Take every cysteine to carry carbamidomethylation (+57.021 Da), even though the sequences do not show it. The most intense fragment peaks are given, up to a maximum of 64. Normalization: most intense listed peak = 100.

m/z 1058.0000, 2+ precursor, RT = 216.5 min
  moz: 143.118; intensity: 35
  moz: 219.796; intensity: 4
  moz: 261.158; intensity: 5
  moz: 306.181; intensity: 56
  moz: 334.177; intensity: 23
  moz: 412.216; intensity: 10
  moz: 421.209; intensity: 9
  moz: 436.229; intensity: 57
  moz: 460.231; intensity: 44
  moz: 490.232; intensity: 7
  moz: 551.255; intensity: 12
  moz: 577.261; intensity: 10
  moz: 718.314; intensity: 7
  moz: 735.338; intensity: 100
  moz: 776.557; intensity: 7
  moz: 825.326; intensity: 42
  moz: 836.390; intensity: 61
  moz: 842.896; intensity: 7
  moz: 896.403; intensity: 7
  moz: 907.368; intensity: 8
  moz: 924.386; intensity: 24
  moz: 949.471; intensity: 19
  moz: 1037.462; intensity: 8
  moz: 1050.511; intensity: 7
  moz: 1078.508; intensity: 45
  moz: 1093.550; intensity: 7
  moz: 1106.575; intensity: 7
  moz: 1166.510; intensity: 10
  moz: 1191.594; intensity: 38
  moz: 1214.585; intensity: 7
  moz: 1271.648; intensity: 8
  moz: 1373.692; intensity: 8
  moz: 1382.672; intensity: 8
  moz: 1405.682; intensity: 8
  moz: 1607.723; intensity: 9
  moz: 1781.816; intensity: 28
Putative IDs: {"GLYSSSDDVIELTPSN(deam)FNR": 0.98}
Elemental formula: C91H139N23O35
Calculated monoisotopic mass: 2113.9804 Da
Mass error: +2.4 ppm
Intensity explained: 81%
Cleavages seen: 12 of 18
Protein match: Protein disulfide-isomerase A6 (PDIA6, Q15084)
Species: Homo sapiens
Precursor neutral mass: 2113.985 Da
Annotated peaks: 735.34 y6 | 836.39 y7 | 436.23 y3 | 306.18 a3 | 1078.51 y9 | 825.33 b8 | 1191.59 y10 | 143.12 a2 | 1781.82 y16 | 924.39 b9 | 334.18 b3 | 949.47 y8 | 551.26 y4 | 577.26 b6-H2O | 1166.51 b11 | 421.21 b4 | 1607.72 y14 | 1037.46 b10 | 1405.68 y12 | 718.31 y6-NH3 | 490.23 b5-H2O

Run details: The specimen is from Homo sapiens. The sample: strain: U2OS; material: whole cell lysate; method: SILAC (light vs heavy arginine), Q Exactive Top10 DDA. The data were collected using HCD fragmentation.